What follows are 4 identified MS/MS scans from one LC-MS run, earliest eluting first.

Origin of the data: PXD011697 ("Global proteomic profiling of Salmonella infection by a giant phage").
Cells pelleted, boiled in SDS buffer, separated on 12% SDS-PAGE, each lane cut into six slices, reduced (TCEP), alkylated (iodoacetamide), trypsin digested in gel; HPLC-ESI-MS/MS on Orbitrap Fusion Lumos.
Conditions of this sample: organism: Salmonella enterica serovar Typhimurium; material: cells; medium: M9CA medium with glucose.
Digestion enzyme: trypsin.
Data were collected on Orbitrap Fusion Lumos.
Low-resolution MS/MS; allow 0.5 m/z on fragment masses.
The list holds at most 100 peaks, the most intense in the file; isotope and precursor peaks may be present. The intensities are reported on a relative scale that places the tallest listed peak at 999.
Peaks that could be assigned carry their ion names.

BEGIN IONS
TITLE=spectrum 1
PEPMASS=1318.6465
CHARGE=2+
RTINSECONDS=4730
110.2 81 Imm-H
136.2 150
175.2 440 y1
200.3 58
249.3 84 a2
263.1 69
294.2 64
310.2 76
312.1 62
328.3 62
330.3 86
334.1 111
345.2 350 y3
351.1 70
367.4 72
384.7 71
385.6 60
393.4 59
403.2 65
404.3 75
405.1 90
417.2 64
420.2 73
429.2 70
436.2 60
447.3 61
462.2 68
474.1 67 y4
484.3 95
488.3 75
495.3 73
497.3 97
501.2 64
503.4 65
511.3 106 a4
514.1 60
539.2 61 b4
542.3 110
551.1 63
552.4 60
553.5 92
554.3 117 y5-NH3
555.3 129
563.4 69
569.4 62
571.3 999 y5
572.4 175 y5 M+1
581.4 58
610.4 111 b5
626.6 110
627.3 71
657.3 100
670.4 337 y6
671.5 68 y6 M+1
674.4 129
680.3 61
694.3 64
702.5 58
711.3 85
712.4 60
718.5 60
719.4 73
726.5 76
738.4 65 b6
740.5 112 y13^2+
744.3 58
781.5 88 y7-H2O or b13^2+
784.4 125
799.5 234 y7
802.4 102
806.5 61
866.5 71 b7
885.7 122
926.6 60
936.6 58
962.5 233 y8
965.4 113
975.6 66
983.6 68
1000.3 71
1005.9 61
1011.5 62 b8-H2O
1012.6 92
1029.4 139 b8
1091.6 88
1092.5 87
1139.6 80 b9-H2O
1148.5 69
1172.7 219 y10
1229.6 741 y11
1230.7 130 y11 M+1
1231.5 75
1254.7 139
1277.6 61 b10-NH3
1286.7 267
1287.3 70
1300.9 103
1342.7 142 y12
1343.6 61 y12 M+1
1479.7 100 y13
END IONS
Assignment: YLDM[Oxidation]AQQYQHLGPLYEVPEGLR
Reliability: 99%
Lower-ranked matches: n/a
Calculated mass: 2635.2741 Da
Order not fixed by the main ion series: Y1-M4, P13-L14, G20-L21

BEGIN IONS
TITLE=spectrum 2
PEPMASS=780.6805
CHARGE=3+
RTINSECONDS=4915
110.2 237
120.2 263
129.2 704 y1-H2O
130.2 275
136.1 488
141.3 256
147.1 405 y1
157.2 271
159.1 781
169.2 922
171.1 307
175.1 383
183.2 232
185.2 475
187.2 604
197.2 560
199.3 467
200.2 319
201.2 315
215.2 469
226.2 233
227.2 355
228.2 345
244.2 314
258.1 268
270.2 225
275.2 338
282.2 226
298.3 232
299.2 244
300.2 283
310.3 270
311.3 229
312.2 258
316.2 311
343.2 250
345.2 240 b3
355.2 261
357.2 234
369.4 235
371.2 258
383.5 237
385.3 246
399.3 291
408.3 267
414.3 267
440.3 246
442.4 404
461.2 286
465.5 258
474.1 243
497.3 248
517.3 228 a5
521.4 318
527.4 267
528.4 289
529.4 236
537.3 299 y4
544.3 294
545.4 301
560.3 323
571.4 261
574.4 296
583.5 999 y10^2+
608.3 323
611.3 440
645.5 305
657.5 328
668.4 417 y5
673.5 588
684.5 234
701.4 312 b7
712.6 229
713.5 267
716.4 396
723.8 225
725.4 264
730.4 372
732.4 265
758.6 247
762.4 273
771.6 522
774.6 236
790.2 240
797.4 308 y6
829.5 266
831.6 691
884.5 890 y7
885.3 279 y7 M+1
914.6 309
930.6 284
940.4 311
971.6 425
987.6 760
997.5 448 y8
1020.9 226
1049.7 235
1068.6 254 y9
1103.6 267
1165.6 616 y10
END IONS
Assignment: SAWEAGVNSDASPALSEMMQMK
Reliability: 98%
Lower-ranked matches: n/a
Calculated mass: 2339.0232 Da
Order not fixed by the main ion series: S1-W3, E4-V7, N8-S12, M19-M21

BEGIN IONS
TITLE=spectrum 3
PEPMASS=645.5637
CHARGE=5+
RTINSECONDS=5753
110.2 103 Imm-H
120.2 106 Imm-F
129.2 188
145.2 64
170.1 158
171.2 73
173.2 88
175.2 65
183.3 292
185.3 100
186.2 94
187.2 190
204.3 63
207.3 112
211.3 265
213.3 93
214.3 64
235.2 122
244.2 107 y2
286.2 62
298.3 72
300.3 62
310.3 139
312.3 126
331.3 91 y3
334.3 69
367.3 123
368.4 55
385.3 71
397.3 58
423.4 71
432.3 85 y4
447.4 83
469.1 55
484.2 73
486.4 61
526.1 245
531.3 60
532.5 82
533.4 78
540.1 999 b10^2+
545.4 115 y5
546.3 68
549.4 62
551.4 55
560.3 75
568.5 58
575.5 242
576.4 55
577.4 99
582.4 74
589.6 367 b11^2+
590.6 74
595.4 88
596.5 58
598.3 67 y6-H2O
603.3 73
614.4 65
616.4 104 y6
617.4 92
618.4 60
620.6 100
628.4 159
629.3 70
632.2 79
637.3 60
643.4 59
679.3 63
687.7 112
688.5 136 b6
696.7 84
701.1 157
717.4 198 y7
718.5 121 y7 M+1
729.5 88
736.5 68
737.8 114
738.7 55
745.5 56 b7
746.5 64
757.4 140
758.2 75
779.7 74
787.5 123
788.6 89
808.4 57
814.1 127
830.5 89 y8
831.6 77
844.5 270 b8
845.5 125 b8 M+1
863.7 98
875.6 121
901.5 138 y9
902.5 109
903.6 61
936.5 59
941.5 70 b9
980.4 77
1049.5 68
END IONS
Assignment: KLGEFIGVPHVLTTTSGSSANLLALTALTSPK
Reliability: 99%
Lower-ranked matches: n/a
Calculated mass: 3222.7864 Da
Order not fixed by the main ion series: K1-I6, L12-L23, P31-K32

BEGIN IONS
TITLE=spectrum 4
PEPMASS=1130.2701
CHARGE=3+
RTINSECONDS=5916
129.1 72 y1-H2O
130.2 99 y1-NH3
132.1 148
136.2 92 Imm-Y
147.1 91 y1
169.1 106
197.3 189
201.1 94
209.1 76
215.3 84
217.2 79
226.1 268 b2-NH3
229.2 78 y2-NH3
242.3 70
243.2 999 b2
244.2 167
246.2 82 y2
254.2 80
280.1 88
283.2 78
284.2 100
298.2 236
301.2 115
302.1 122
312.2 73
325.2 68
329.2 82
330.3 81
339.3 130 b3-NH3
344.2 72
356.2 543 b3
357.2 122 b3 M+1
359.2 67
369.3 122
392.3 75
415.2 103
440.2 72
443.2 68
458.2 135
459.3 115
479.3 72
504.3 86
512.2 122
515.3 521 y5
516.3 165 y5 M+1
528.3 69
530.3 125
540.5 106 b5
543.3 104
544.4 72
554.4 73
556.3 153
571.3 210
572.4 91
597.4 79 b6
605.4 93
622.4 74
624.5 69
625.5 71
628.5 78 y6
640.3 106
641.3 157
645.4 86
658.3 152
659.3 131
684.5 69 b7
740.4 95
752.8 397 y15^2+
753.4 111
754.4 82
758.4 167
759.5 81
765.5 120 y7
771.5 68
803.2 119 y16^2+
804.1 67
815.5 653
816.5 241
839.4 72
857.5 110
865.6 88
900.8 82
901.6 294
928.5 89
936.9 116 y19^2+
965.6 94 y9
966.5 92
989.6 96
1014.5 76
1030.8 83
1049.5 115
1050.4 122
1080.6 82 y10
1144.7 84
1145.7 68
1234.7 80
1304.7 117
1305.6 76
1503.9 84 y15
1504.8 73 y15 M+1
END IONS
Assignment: NQLPSGSELSLYDIAPVTPGVAVDLSHIPTAVK
Reliability: 99%
Lower-ranked matches: n/a
Calculated mass: 3387.7926 Da
Order not fixed by the main ion series: N1-Q2, P4-S5, E8-I14, A15-V17, P19-V23, L25-S26, P29-A31